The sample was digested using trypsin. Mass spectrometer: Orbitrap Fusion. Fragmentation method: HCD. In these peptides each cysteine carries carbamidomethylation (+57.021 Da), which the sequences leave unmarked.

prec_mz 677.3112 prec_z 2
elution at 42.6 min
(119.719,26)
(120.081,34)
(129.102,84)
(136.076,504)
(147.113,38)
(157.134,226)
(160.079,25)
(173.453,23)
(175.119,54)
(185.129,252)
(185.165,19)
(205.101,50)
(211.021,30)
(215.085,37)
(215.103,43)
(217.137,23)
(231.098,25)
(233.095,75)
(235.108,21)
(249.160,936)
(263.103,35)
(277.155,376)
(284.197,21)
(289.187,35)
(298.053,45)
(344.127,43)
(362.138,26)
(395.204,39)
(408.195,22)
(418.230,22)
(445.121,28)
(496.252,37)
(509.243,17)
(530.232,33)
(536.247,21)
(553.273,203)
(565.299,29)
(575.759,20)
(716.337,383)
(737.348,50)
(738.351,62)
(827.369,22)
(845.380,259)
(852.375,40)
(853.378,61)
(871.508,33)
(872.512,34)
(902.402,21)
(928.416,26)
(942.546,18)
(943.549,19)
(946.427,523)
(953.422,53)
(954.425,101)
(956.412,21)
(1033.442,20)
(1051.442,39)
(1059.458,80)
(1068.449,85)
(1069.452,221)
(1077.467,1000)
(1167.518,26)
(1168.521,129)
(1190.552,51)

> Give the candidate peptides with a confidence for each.
YIMTEYGTGYR (confidence 99%)

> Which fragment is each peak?
mz,ion
175.119,y1
395.204,y3
496.252,y4
553.273,y5
716.337,y6
845.380,y7
946.427,y8
1077.467,y9
1190.552,y10
277.155,b2
408.195,b3
509.243,b4
536.247,y5-17
827.369,y7-18
928.416,y8-18
1059.458,y9-18
530.232,y9-18(2+)
249.160,a2
205.101,int MT-28
215.085,int MT-18
231.098,int TE
233.095,int MT
344.127,int MTE-18
362.138,int MTE
136.076,Imm-Y

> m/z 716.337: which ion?
Peak m/z 716.337 -> y6: the last 6 residues (YGTGYR), charge 1+.

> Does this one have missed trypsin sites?
None present.

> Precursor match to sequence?
Theoretical m/z = 677.3108, thus error = +0.6 ppm.

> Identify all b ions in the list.
b2, b3 and b4.